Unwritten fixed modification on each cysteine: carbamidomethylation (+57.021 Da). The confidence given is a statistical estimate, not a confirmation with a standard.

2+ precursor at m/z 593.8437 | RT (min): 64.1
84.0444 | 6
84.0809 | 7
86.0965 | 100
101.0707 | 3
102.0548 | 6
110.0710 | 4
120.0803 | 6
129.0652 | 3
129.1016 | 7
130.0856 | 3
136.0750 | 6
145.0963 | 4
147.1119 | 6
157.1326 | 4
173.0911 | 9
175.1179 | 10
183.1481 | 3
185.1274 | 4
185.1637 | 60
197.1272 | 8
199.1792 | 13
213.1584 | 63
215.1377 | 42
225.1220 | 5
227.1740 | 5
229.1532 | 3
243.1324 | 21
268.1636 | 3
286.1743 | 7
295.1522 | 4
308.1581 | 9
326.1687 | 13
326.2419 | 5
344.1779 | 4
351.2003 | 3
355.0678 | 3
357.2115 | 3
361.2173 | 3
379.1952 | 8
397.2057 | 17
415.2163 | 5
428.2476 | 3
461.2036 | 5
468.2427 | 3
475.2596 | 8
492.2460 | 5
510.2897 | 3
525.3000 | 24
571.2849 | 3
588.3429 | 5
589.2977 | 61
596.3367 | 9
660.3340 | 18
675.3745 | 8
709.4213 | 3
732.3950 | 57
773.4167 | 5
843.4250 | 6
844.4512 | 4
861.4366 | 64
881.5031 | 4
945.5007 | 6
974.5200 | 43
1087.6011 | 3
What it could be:
- VLIEGSINSVR 99%
Intensity explained: 55%
Backbone bonds with an ion: 9 of 10
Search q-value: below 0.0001
Protein match: Actin-related protein 2/3 complex subunit 4 (ARPC4, A0A671TKT9)
Position in protein: 141-151
Order not fixed by the main ion series: S9-V10
Ions assigned: {"E-H2O immonium": 84.0444, "L/I immonium": 86.0965, "E immonium": 102.0548, "y1": 175.1179, "a2": 185.1637, "int(LI-CO)": 199.1792, "b2": 213.1584, "int(LI)": 227.1740, "b3": 326.2419, "y3": 361.2173, "y4": 475.2596, "y5": 588.3429, "y6": 675.3745, "y7": 732.3950, "y8-H2O": 843.4250, "y8": 861.4366, "y9": 974.5200, "y10": 1087.6011}
Probably co-isolated: EITALAPPTM[+15.9949]K, 2+, precursor 594.32. Ions: y1 147.1119, b2 243.1324, b3 344.1779, b4 415.2163, y4 492.2460, y5 589.2977, y6 660.3340, y7 773.4167, y8 844.4512, y9 945.5007

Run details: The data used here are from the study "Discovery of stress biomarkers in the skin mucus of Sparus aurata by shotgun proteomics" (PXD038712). Sample: Sparus aurata. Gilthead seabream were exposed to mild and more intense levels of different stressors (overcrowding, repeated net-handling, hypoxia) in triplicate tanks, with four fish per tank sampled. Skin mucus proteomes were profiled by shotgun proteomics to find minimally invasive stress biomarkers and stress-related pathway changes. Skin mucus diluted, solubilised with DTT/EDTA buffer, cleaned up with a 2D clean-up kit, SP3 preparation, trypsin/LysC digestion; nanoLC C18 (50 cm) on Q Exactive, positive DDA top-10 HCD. The sample: material: skin mucus; treatment: hypoxia. The enzyme used for digestion was trypsin. Instrument: Q Exactive.